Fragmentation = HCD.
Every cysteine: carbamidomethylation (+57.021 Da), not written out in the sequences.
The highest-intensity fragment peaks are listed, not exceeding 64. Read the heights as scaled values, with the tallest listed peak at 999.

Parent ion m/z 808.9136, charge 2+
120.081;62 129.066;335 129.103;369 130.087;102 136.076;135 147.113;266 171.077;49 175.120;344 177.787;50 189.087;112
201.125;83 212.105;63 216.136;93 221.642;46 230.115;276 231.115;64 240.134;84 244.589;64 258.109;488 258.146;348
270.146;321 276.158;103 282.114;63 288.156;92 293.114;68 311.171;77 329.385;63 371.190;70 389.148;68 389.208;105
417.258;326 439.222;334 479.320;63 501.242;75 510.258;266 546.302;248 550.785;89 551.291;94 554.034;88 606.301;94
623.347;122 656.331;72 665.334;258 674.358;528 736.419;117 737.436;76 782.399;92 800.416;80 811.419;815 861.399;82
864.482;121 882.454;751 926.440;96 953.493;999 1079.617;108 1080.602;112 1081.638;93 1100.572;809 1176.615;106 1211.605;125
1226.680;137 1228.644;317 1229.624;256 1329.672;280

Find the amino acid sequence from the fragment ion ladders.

The precursor has m/z 808.9136 and charge 2+, which gives a neutral mass of 1615.813 Da.

Reading the y ions from the C-terminus, with water plus a proton (19.018) as the start:
y1 175.120: +156.102 = R
y3 417.258: +242.138 = a gap (could be E + L/I, or K + N, in either order)
y4 546.302: +129.044 = E
y5 674.358: +128.056 = Q
y6 811.419: +137.061 = H
y7 882.454: +71.035 = A
y8 953.493: +71.039 = A
y9 1100.572: +147.079 = F
y11 1329.672: +229.100 = a gap (could be Q + T, in either order)
Remainder from the last y ion to MH+: 287.15 = a gap (could be M + R, in either order)

b series from the N-terminal end, starting value H+ (1.007):
b2 189.087: +188.080 = a gap (could be G + M, or S + T, in either order)
b3 288.156: +99.069 = V
b4 389.208: +101.052 = T

The complement of y 1100.572 lies 128.05 from b 389.208: Q

Putting the steps together: [188.080 Da]VTQFAAHQE[242.138 Da]R. This is not a full sequence.

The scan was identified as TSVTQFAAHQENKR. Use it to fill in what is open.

188.080: TS, 188.080 by calculation
242.138: NK, 242.138 by calculation
Peptide mass: 1615.807 Da (calculated).

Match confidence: 0.99
Peak labels:
953.493 y8
811.419 y6
1100.572 y9
882.454 y7
674.358 y5
258.109 int. QE
175.120 y1
417.258 y3
270.146 b3-H2O
1329.672 y11
230.115 int. TQ
665.334 y11++
546.302 y4
1211.605 y10-NH3
189.087 b2
389.208 b4
926.440 b9-NH3
606.301 y10-NH3++
551.291 y9++ isotope
288.156 b3
550.785 y9++
201.125 int. VT
656.331 y11-H2O++
371.190 b4-H2O
212.105 int. TQ-H2O
120.081 imm. F
171.077 b2-H2O